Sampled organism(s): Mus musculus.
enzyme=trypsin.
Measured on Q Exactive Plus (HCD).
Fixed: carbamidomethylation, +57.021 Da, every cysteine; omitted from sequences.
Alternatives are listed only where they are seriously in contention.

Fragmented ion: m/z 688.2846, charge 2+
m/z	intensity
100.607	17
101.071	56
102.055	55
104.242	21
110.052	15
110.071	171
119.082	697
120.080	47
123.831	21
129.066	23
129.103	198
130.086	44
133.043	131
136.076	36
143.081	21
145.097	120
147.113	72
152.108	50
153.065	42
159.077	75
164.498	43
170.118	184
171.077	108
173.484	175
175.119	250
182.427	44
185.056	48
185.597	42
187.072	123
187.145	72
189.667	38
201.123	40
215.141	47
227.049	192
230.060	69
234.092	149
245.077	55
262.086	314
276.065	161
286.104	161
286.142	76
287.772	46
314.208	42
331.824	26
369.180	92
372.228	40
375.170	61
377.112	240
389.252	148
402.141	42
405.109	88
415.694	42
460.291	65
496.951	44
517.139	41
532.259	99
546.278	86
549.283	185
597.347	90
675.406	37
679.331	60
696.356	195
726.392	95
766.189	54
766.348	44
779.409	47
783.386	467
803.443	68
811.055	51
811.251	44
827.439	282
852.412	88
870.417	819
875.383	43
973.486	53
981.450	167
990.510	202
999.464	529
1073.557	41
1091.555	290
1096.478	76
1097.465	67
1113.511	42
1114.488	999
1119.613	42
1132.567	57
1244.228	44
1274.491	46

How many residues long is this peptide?
Residue count: 10.

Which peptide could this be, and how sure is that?
TCDESSFCK(+86.04)R - fairly high

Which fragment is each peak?
y1 175.119, y2 389.252, y3 549.283, y4 696.356, y5 783.386, y6 870.417, y7 999.464, y8 1114.488, b2 262.086, b3 377.112, y2-NH3 372.228, y3-NH3 532.259, y4-NH3 679.331, y6-H2O 852.412, y7-H2O 981.450, y8-H2O 1096.478, y8-NH3 1097.465, a2 234.092, DE internal 245.077, CD internal 276.065, CK(+86.04) internal 375.170, CDE internal 405.109, E immonium 102.055, F immonium 120.080, C(cam) immonium 133.043

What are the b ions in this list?
b2 and b3.

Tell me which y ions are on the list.
y1, y2, y3, y4, y5, y6, y7 and y8.

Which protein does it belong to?
Neutral alpha-glucosidase AB (Ganab, Q8BHN3), residues 40 to 49.